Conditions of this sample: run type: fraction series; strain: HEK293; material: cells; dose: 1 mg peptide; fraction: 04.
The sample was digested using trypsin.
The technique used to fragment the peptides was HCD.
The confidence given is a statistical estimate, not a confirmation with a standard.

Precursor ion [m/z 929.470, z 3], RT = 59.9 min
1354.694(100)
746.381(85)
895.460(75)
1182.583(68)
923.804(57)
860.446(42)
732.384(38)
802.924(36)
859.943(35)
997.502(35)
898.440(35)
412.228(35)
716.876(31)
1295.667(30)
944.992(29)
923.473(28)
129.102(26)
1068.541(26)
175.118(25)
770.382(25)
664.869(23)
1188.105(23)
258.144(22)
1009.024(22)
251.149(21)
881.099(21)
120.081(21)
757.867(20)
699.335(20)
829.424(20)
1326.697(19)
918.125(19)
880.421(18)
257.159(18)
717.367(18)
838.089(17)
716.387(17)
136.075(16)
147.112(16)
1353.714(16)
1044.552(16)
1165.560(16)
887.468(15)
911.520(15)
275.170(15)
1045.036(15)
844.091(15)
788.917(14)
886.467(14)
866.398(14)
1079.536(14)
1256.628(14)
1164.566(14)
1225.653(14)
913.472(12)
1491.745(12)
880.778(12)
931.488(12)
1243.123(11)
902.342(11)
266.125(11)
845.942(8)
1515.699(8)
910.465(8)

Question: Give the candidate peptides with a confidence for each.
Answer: TAIYRITTTFGEHLNAVQASAEHQK
Confidence: 0.90
Runners-up: none

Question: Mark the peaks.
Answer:
120.081: imm(F)
129.102: y1-H2O
136.075: imm(Y)
147.112: y1
251.149: HL internal
257.159: y2-H2O
258.144: y2-NH3
266.125: HQ internal
275.170: y2
412.228: y3
699.335: y6
746.381: b13^2
770.382: y7
802.924: b14^2
859.943: b15^2
860.446: b15^2 iso1
880.421: y8-H2O
895.460: b16^2
898.440: y8
923.473: precursor-H2O^3
923.804: precursor-NH3^3
944.992: b17^2
997.502: y9
1009.024: b18^2
1044.552: b19^2
1068.541: y10
1079.536: b20-NH3^2
1164.566: y11-H2O
1165.560: y11-NH3
1182.583: y11
1188.105: b22^2
1225.653: b11
1256.628: b23^2
1295.667: y12
1326.697: a12
1354.694: b12
1491.745: b13